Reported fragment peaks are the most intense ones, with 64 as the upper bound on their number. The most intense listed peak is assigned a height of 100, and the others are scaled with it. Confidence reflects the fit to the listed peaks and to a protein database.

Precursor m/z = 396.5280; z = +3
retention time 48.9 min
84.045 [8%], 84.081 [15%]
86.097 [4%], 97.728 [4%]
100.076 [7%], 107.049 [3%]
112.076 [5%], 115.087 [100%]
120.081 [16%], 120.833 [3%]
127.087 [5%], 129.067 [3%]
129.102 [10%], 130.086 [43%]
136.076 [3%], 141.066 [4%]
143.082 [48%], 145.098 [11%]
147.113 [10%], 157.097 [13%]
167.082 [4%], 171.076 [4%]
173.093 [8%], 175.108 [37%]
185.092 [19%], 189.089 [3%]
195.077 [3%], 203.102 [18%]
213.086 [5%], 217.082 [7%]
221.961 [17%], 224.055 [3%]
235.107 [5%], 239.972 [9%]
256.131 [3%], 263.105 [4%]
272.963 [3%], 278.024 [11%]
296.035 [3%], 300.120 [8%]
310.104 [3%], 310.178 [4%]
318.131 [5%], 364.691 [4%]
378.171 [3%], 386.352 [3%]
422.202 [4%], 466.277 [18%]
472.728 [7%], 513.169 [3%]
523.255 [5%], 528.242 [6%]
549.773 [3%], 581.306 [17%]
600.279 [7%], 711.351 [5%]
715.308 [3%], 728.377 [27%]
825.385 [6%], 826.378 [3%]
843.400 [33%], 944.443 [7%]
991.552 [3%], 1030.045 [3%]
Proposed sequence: AATTDFDRYK
Est. probability: 0.99
Close rivals: none
Chemical formula: C52H78N14O18
Mass error: +0.3 ppm
Intensity explained: 77%
Annotated peaks: {"Imm-K-NH3": 84.08, "a2+": 115.09, "Imm-F": 120.08, "y1-H2O+": 129.10, "y1-NH3+": 130.09, "Imm-Y": 136.08, "b2+": 143.08, "int AT-CO": 145.10, "y1+": 147.11, "int AT": 173.09, "int TT-CO": 175.11, "int TT-H2O": 185.09, "int TD-CO": 189.09, "int TT": 203.10, "int TD": 217.08, "int DF-CO": 235.11, "int DF": 263.11, "int TTD-H2O": 300.12, "y2+": 310.18, "int TTD": 318.13, "y5++": 364.69, "y6++": 422.20, "y3+": 466.28, "y7++": 472.73, "y8++": 523.26, "y9-H2O++": 549.77, "y4+": 581.31, "y5-NH3+": 711.35, "y5+": 728.38, "y6-H2O+": 825.39, "y6-NH3+": 826.38, "y6+": 843.40, "y7+": 944.44}

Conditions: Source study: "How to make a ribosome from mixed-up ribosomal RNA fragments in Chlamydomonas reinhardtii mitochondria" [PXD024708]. Source organism: Chlamydomonas reinhardtii. Proteins were cut into peptides with trypsin. Tandem mass spectra were obtained on Q Exactive.